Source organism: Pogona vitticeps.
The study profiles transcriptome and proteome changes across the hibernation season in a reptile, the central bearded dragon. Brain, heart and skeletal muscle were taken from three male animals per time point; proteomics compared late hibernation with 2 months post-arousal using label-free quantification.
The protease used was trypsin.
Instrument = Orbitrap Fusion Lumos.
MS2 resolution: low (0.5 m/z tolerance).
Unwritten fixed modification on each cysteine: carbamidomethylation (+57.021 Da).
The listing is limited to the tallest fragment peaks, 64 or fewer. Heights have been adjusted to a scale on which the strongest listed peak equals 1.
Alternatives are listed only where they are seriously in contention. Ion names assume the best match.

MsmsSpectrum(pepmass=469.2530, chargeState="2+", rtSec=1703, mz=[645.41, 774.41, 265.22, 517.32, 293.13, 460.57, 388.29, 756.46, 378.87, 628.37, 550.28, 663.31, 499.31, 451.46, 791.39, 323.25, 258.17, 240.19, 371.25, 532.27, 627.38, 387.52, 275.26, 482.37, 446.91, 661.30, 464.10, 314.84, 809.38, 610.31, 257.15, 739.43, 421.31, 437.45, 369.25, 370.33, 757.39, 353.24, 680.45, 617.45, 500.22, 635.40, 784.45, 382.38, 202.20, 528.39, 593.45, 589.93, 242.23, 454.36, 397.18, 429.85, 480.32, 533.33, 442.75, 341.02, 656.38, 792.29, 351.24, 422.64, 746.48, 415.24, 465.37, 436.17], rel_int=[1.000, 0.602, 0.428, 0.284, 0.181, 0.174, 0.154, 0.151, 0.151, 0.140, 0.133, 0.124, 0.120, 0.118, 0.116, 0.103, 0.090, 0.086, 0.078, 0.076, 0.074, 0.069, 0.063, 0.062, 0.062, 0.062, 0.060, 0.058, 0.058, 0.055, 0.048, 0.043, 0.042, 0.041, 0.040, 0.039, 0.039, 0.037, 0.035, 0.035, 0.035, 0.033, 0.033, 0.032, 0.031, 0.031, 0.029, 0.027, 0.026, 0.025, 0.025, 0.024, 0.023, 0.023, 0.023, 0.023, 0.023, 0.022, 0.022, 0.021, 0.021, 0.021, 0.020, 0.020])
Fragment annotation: 257.15 is y2-18, 258.17 is y2-17, 265.22 is a2, 293.13 is b2, 371.25 is y3-17, 378.87 is y6-18(2+), 388.29 is y3, 421.31 is b3, 460.57 is prec-18(2+), 499.31 is y4-18, 517.32 is y4, 532.27 is b4-18, 550.28 is b4, 627.38 is y5-18, 628.37 is y5-17, 635.40 is a5, 645.41 is y5, 663.31 is b5, 756.46 is y6-18, 774.41 is y6, 791.39 is b6, 792.29 is b6 iso1
Putative IDs:
- YEKELQK, 98%
Modifications: none
Observed mass: 936.491 Da